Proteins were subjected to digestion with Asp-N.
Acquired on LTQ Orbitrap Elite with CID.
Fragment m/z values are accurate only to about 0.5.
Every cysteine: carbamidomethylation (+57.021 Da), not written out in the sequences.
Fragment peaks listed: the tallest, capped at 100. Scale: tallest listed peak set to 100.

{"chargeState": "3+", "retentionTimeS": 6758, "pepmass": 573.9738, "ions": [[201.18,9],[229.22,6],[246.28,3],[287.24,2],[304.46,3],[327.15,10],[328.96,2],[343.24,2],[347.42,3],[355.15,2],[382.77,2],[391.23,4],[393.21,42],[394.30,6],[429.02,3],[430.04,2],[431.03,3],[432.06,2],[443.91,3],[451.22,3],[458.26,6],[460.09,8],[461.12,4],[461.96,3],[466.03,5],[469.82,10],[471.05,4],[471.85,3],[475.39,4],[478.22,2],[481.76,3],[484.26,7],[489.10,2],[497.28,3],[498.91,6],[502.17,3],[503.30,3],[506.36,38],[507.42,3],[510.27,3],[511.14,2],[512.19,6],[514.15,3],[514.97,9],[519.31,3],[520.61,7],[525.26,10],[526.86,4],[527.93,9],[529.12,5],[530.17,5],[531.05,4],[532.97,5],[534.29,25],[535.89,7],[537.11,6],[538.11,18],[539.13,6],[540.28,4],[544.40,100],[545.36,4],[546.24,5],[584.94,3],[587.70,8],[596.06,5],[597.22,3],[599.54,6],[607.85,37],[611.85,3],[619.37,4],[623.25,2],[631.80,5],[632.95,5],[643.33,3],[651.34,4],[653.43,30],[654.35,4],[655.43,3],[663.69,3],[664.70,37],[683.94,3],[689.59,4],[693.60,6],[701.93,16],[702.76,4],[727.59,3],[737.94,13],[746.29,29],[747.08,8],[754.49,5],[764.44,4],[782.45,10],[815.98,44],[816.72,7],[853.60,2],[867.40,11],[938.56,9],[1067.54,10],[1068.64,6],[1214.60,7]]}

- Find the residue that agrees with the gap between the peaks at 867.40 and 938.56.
  A residue mass of 71.04, that of alanine (A), matches the observed gap of 71.16.

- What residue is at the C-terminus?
  That is alanine (A).

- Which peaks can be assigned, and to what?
  201.18: a2; 246.28: y2; 327.15: y5++; 343.24: b3; 393.21: y3; 394.30: y3 isotope; 458.26: b4; 469.82: b9++; 506.36: y4; 507.42: y4 isotope; 519.31: y9++; 525.26: b10-H2O++; 534.29: b10++; 544.40: b14+++; 607.85: b11++; 653.43: y5; 654.35: y5 isotope; 664.70: b12++; 746.29: y13++; 754.49: b7; 764.44: y6-H2O; 782.45: y6; 815.98: b14++; 867.40: b8; 938.56: b9; 1067.54: b10; 1068.64: b10 isotope; 1214.60: b11

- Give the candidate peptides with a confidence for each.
  DINDPKAIAEFLFRA
Estimated probability: 99%

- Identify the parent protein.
  ADP-ribosylation factor guanine nucleotide-exchange factor sec72 (sec72, Q9P7V5), residues 737 to 751.